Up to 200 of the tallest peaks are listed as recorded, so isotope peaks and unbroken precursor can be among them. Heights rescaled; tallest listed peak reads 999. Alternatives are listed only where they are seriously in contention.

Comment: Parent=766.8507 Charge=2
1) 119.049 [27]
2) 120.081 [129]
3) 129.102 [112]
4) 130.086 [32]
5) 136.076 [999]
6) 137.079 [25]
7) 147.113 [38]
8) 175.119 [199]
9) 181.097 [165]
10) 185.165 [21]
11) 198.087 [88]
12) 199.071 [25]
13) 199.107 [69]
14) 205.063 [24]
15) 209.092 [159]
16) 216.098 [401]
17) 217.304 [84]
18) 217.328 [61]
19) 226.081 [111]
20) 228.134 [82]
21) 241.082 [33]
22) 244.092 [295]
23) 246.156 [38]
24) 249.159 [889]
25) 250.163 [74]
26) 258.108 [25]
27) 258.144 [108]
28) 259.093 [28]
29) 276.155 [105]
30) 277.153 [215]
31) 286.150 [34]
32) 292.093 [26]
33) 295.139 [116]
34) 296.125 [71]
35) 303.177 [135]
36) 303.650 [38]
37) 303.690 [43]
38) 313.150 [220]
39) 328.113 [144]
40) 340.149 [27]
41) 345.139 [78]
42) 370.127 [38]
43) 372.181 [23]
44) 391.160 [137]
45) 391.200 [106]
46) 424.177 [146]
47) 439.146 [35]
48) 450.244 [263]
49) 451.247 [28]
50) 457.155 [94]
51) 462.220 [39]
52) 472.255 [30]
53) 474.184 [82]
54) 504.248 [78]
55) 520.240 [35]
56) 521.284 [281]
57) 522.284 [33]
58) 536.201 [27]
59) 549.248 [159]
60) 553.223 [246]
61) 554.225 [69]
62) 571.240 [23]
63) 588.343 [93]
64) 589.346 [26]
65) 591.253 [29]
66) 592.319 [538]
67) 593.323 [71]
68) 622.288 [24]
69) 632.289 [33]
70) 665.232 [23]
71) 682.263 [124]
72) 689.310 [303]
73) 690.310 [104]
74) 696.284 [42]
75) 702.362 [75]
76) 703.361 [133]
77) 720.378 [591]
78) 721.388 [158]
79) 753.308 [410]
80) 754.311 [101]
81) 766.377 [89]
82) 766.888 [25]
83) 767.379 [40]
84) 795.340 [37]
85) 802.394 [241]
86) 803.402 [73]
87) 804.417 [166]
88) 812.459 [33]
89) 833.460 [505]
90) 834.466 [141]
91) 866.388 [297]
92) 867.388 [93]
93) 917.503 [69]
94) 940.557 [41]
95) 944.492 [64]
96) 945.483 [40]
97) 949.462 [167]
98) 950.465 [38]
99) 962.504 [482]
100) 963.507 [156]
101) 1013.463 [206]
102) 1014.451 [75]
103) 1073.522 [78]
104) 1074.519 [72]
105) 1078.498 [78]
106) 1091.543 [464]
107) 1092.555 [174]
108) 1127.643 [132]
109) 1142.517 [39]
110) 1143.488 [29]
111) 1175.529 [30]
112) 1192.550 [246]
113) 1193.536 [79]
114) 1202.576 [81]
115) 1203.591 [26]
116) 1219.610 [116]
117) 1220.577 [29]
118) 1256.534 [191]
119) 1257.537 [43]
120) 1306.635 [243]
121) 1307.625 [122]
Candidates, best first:
- YINEFLGM[+15.9949]SADEK (0.99)
Modified residues: oxidation on M8
Calculated monoisotopic mass: 1531.6865 Da
Mass error: +0.3 ppm
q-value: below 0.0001
Neutral mass: 1531.687 Da
Residues whose order the peaks leave open: Y1-I2
Matched peaks: 136.08 is imm Y, 249.16 is a2, 753.31 is y7, 689.31 is y7-CH4SO, 866.39 is y8, 1192.55 is y11-CH4SO, 802.39 is y8-CH4SO, 277.15 is b2, 1013.46 is y9, 1256.53 is y11, 949.46 is y9-CH4SO, 549.25 is y5, 391.16 is NEF internal, 120.08 is imm F, 129.10 is y1-H2O, 258.14 is y2-H2O, 391.20 is b3, 276.16 is y2, 690.31 is y7-CH4SO 13C, 754.31 is y7 13C, 867.39 is y8 13C, 1078.50 is y10-CH4SO, 504.25 is INEF internal, 250.16 is a2 13C, 803.40 is y8-CH4SO 13C, 1257.54 is y11 13C, 696.28 is y6, 1142.52 is b10, 462.22 is y4, 950.47 is y9-CH4SO 13C, 147.11 is y1, 520.24 is b4, 632.29 is y6-CH4SO, 130.09 is y1-NH3, 137.08 is imm Y 13C
Probable second peptide in the scan: EPSQEELQAAFQR, 2+, precursor 766.87. Ions: 175.12 is y1, 303.18 is y2, 450.24 is y3, 521.28 is y4, 592.32 is y5, 720.38 is y6, 833.46 is y7, 962.50 is y8, 1091.54 is y9, 1219.61 is y10, 1306.64 is y11

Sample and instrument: The sample originates from Streptococcus mutans serotype C. The sample: material: cytoplasmic membrane; medium: Terleckyj defined medium; genotype: wild type. Enzyme: trypsin. Instrument: Q Exactive HF.